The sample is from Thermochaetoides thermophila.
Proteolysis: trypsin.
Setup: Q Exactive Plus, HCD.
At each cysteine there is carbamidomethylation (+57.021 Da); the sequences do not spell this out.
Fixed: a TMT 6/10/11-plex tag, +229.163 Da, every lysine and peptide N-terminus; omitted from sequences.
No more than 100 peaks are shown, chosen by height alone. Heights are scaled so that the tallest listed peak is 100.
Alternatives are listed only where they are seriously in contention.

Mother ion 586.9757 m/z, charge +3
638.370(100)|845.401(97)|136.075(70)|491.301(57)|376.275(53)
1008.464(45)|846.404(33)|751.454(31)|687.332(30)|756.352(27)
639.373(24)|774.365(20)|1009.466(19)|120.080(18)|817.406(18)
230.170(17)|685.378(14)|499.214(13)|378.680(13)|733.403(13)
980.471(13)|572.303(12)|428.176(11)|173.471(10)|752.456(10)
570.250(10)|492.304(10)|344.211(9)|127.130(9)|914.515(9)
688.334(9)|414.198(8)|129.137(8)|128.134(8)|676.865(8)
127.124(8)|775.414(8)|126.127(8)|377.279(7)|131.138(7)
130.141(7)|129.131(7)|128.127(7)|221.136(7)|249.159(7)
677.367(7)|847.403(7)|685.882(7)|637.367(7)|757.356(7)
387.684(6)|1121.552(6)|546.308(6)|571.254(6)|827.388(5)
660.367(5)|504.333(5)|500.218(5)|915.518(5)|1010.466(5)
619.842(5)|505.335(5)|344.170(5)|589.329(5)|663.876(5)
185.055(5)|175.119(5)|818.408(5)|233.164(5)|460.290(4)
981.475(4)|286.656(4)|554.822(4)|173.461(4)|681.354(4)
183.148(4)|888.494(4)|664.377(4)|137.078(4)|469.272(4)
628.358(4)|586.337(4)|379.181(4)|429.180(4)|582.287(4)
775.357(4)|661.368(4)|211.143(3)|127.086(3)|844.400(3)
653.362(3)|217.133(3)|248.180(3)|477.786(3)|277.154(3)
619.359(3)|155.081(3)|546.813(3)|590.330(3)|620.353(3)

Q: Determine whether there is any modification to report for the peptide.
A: No, nothing to report.

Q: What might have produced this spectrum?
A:
- GGPMDSAYLFDK	almost certain

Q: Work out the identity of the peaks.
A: 638.370 = y3 | 845.401 = b7 | 136.075 = immonium Y | 491.301 = y2 | 376.275 = y1 | 1008.464 = b8 | 846.404 = b7 M+1 | 751.454 = y4 | 687.332 = b5 | 756.352 = b6-H2O | 639.373 = y3 M+1 | 774.365 = b6 | 1009.466 = b8 M+1 | 120.080 = immonium F | 817.406 = a7 | 230.170 = cleaved tag | 980.471 = a8 | 572.303 = b4 | 752.456 = y4 M+1 | 492.304 = y2 M+1 | 344.211 = b2 | 127.130 = reporter ion | 914.515 = y5 | 688.334 = b5 M+1 | 129.137 = reporter ion | 128.134 = reporter ion | 127.124 = reporter ion | 126.127 = reporter ion | 377.279 = y1 M+1 | 131.138 = reporter ion | 130.141 = reporter ion | 129.131 = reporter ion | 128.127 = reporter ion | 249.159 = internal YL-CO | 847.403 = b7 M+2 | 757.356 = b6-H2O M+1 | 1121.552 = b9 | 827.388 = b7-H2O | 915.518 = y5 M+1 | 1010.466 = b8 M+2 | 818.408 = a7 M+1 | 981.475 = a8 M+1 | 137.078 = immonium Y M+1 | 127.086 = internal GP-CO | 277.154 = internal YL | 155.081 = internal GP | 620.353 = y3-H2O

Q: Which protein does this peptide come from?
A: Carbamoyl phosphate synthase arginine-specific small chain (CTHT_0034460, G0S6C8, Chaetomium thermophilum), residues 399 to 410.